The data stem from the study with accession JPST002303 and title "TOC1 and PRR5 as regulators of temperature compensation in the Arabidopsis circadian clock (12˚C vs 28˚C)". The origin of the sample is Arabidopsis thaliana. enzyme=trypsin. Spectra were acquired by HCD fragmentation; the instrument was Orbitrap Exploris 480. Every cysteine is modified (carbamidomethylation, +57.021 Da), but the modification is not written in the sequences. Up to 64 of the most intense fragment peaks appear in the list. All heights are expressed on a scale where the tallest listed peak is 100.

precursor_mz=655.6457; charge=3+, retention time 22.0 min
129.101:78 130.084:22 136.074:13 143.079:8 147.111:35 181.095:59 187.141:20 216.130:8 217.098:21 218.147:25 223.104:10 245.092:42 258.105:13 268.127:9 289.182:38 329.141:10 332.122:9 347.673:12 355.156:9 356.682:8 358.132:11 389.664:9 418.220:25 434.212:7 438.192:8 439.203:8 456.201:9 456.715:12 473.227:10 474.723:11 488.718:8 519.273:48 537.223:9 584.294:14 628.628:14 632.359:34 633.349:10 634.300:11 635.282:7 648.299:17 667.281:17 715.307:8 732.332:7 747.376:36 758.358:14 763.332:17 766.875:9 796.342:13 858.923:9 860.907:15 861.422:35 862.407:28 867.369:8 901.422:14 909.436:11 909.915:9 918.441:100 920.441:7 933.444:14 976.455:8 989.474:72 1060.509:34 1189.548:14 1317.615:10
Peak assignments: 147.111 y(1), 218.147 y(2), 289.182 y(3), 418.220 y(4), 519.273 y(5), 632.359 y(6), 747.376 y(7), 861.422 y(8), 918.441 y(9), 989.474 y(10), 1060.509 y(11), 1189.548 y(12), 1317.615 y(13), 766.875 y(15) 2+, 860.907 y(17) 2+, 909.436 y(18) 2+, 245.092 b(2), 332.122 b(3), 648.299 b(6), 488.718 b(9) 2+, 667.281 b(13) 2+, 909.915 b(18) 2+, 129.101 y(1)-H2O, 130.084 y(1)-NH3, 901.422 y(9)-NH3, 758.358 y(15)-NH3 2+, 181.095 b(2)-CH4SO, 268.127 b(3)-CH4SO, 456.201 b(5)-CH4SO, 584.294 b(6)-CH4SO, 715.307 b(14)-NH3 2+, 217.098 a(2), 143.079 internal AA, 216.130 internal SK, 258.105 internal QE, 329.141 internal QEA, 358.132 internal AGND, 473.227 internal SKQE
Putative IDs: {"M(+15.99)PSTSKQEAAGNDLTEAAK": 0.99}
Elemental formula: C79H133N23O33S | Share of listed intensity explained: 77% | Bonds covered: 17 of 18 | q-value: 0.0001 | Observed mass: 1963.915 Da | Order taken from the database: S5-K6